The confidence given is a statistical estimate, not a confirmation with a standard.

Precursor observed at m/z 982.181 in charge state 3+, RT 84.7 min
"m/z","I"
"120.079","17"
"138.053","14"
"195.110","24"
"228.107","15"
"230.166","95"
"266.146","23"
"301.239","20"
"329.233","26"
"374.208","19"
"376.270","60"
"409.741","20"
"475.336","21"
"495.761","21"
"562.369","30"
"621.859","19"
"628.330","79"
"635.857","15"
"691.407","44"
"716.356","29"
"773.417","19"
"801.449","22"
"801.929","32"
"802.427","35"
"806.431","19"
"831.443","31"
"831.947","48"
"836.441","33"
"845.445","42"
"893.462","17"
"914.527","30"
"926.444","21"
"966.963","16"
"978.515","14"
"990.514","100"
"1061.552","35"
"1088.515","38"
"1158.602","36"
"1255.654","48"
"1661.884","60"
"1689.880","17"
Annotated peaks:
376.270 y1 +K[+229.1629]
475.336 y2 +V
562.369 y3 +S
691.407 y4 +E
806.431 y5 +D
893.462 y6 +S
990.514 y7 +P
495.761 y7++
1061.552 y8 +A
1158.602 y9 +P
1255.654 y10 +P
628.330 y10++
329.233 b1 +[+229.1629]-V
409.741 b4++ +WFR
635.857 b8++
773.417 b10++ +FQ
801.929 b11++ +G
1689.880 b12 +S
845.445 b12++
801.449 b4-NH3
914.527 b5-NH3
836.441 b12-H2O++
301.239 a1
1661.884 a12
195.110 int PP
266.146 int PPA
120.079 immonium F
230.166 intact tag
802.427 b11++ isotope
Peptide: [+229.1629]-VWFRIPNQFQGSPPAPSDESVK[+229.1629] - very high
Modifications: a TMT 6/10/11-plex tag on the N-terminus and a TMT 6/10/11-plex tag on K22 | Monoisotopic mass: 2943.5649 Da | Bond coverage: 15 of 21 | Source protein: Heme-binding protein 1 (Hebp1, Q9R257) | Protein positions: 100-121 | Taxon: Mus musculus | Precursor neutral mass: 2943.521 Da | Order not shown by the fragments: W2-R4, I5-Q8, F9-Q10

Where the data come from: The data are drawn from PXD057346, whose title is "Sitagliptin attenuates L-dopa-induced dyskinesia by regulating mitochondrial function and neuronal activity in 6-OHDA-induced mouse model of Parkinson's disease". The analysed material came from Mus musculus. Sample details: run type: fraction series; material: striatum; mixed conditions: vehicle + L-dopa and sitagliptin + L-dopa; fraction: fraction 01. The proteins were cleaved with trypsin. Mass spectrometer Orbitrap Exploris 240, fragmentation HCD.